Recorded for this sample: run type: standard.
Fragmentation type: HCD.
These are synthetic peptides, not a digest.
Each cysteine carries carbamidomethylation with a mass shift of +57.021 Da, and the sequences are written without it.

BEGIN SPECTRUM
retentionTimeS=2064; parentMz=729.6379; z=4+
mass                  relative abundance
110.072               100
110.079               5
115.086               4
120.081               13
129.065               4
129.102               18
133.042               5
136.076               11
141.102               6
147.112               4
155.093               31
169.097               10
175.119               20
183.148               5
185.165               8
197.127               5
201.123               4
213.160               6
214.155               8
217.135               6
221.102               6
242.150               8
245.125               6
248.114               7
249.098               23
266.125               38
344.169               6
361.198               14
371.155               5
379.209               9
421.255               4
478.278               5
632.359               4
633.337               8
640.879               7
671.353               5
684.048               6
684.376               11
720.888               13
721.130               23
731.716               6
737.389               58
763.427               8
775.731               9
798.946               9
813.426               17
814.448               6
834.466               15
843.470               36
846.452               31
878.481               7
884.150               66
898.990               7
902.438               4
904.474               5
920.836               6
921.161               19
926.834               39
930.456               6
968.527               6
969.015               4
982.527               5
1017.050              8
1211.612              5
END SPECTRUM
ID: HQLVLDCPREAASSAPALRPLGAAATSR (almost certain)
Modified residues: only the fixed ones
Monoisotopic mass: 2914.5196 Da
Bonds covered: 16 of 27
Observed mass: 2914.522 Da
Matched peaks: 175.119 y1; 633.337 y7; 843.470 y9; 640.879 y13²⁺; 763.427 y16²⁺; 798.946 y17²⁺; 834.466 y18²⁺; 898.990 y19²⁺; 684.048 y21³⁺; 737.389 y22³⁺; 775.731 y23³⁺; 813.426 y24³⁺; 846.452 y25³⁺; 884.150 y26³⁺; 926.834 y27³⁺; 266.125 b2; 379.209 b3; 478.278 b4; 902.438 b17²⁺; 245.125 y2-NH3; 632.359 y13-NH3²⁺; 968.527 y20-NH3²⁺; 1017.050 y21-NH3²⁺; 248.114 b2-H2O; 249.098 b2-NH3; 361.198 b3-H2O; 129.065 int. GA; 141.102 int. AP-CO; 169.097 int. AP; 185.165 int. LV-CO; 213.160 int. LV; 214.155 int. QL-CO; 242.150 int. QL; 110.072 imm. H; 133.042 imm. C(cam); 684.376 y21³⁺ iso1